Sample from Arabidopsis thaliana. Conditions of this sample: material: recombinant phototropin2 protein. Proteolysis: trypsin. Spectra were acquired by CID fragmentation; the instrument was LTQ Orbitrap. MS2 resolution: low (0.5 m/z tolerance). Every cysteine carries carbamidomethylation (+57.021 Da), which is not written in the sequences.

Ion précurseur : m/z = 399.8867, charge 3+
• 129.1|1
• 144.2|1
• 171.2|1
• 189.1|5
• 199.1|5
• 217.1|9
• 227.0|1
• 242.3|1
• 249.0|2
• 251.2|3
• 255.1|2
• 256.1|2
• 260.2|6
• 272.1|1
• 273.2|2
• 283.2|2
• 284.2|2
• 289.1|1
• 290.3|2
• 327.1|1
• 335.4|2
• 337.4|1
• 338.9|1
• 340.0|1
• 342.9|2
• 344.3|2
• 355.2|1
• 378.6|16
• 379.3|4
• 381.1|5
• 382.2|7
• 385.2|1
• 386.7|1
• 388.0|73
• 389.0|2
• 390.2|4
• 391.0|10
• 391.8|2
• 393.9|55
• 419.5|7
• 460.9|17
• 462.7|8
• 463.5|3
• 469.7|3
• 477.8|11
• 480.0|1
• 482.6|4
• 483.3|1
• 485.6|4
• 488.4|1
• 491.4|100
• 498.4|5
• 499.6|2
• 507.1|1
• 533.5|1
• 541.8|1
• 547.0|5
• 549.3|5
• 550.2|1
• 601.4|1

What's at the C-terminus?
K, lysine.

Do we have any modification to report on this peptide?
Modifications to report: none.

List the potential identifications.
  DTGSVHLVELK	0.99

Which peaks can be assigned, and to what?
y2 260.2; y7++ 419.5; y8++ 462.7; y9++ 491.4; b2 217.1; b2-H2O 199.1; b3-H2O 256.1; b9-H2O++ 460.9; a2 189.1; precursor-H2O+++ 393.9

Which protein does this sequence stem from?
Phototropin-2 (PHOT2, P93025), residues 587 to 597; number of other genes with the same peptide: 1.

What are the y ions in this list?
y2, y7, y8 and y9.

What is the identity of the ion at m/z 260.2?
Peak m/z 260.2 -> y2: the last 2 residues (LK), charge 1+.